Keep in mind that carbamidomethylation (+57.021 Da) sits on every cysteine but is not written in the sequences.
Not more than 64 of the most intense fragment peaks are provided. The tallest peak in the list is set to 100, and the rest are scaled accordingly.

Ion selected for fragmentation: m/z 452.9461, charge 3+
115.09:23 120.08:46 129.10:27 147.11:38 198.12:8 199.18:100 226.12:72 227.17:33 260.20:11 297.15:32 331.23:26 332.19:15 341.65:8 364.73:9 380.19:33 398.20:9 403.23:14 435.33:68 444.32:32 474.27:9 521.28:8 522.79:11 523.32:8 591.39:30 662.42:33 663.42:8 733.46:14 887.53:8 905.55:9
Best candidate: ILPQATAAFLAIK 99%
Mods: none
Formula: C65H109N15O16
Calculated mass: 1355.8177 Da
Matched intensity: 76%
Bonds covered: 10 of 12
Neutral mass: 1355.816 Da
Residues whose order the peaks leave open: P3-Q4
Ion assignments: {"Imm-F": 120.08, "y1-H2O": 129.10, "y1": 147.11, "internal PQ-CO": 198.12, "a2": 199.18, "internal PQ": 226.12, "b2": 227.17, "y2": 260.20, "internal PQA": 297.15, "y3": 331.23, "internal AFL": 332.19, "internal PQAT": 398.20, "internal AAFL": 403.23, "y4": 444.32, "b5": 523.32, "y5": 591.39, "y6": 662.42, "y7": 733.46, "y9-H2O": 887.53, "y9": 905.55}

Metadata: Sample conditions: organism: biofilm bacterial community (Sphingomonas, Caulobacter, Acidovorax); material: biofilm scraped from pool wall; setting: storage pool for radioactive materials in a nuclear facility. The digesting enzyme was trypsin. What were the spectra measured on? Q Exactive HF.